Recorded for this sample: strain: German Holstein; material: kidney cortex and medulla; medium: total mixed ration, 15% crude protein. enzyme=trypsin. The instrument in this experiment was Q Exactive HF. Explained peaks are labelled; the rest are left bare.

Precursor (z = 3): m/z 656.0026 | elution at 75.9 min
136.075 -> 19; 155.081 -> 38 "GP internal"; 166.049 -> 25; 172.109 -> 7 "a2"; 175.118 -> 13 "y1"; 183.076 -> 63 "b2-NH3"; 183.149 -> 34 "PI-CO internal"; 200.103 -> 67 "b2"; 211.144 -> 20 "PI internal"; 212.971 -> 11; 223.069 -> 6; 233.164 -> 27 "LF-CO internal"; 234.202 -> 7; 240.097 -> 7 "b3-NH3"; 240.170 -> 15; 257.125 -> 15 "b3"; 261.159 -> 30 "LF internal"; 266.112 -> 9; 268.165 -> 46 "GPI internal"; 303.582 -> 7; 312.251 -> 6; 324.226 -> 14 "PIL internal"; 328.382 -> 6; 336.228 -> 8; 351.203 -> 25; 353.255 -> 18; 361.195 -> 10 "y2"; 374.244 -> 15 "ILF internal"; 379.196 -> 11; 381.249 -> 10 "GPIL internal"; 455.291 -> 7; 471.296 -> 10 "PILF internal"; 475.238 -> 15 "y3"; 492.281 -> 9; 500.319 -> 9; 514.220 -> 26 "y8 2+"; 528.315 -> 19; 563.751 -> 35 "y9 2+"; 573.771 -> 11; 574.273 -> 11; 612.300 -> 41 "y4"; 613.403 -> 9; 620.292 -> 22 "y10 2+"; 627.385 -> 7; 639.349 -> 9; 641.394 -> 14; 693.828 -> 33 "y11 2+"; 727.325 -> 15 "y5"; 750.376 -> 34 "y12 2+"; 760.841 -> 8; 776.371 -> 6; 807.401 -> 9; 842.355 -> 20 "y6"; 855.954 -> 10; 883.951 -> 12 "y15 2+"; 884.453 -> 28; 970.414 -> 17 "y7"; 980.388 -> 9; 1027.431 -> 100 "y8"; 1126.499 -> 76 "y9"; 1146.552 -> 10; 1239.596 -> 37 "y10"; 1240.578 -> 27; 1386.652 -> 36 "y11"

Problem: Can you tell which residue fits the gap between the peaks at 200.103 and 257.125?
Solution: The observed gap, 57.022, agrees with the residue mass of glycine (G), 57.021.

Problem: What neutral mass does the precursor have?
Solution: From (m/z − 1.00728) × 3 we get 1964.986 Da.

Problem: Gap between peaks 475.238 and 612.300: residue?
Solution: Observed 137.062, residue mass 137.059, matched to histidine (H).

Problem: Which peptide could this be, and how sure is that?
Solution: AQGPILFIVGQDDHNWR
Certainty: 0.99